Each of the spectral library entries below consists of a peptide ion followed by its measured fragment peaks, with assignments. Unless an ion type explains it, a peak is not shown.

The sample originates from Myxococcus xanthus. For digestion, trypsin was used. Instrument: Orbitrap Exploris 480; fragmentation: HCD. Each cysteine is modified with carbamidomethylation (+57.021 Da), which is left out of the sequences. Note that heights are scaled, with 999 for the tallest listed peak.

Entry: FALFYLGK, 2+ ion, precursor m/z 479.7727
261.160;259 [LF internal]
283.142;97 [FY-CO internal]
299.208;26 [y3-H2O]
311.139;138 [FY internal]
317.218;486 [y3]
332.197;198 [b3]
370.722;21 [y6++]
424.223;362 [LFY internal]
495.264;91 [ALFY internal]
627.350;687 [y5]
740.434;999 [y6]
811.471;541 [y7]
Conf.: very likely